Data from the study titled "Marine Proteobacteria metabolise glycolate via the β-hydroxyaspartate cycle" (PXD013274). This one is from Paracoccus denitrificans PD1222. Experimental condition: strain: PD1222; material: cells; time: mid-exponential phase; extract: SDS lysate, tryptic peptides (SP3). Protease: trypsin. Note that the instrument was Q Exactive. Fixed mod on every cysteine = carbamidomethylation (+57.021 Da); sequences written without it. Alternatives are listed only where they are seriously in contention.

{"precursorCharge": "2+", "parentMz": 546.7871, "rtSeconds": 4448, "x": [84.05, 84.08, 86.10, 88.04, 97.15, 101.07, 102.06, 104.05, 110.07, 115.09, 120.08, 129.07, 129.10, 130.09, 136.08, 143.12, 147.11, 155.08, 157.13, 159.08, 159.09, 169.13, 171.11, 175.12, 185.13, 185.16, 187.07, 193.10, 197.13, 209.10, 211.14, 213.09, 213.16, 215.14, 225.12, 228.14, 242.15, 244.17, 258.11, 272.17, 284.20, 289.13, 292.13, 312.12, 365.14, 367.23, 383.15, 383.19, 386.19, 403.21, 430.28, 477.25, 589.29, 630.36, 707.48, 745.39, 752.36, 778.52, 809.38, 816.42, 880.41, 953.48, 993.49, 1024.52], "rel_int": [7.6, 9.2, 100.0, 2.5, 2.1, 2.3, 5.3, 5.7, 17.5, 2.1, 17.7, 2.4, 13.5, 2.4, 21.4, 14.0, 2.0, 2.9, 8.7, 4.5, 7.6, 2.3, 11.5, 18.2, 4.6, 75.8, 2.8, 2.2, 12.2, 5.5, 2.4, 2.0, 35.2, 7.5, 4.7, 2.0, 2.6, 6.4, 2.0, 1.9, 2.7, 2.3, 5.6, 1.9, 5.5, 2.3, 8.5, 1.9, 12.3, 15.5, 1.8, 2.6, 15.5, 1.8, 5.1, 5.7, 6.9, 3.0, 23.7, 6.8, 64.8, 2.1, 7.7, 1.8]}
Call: VLAGYWPMR [0.99]
Theoretical neutral mass: 1091.5586 Da
Intensity explained: 67%
Cleavages seen: 7 of 8
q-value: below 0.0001
Species: Paracoccus denitrificans
Precursor neutral mass: 1091.560 Da
Order not fixed by the main ion series: P7-M8
Ion assignments:
86.10,immonium L/I
101.07,int(AG-CO)
104.05,immonium M
129.07,int(AG)
136.08,immonium Y
157.13,int(LA-CO)
159.09,immonium W
175.12,y1
185.13,int(LA)
185.16,a2
213.16,b2
242.15,int(LAG)
284.20,b3
289.13,y2-NH3
292.13,int(AGY)
386.19,y3-NH3
403.21,y3
589.29,y4
752.36,y5
809.38,y6
880.41,y7
993.49,y8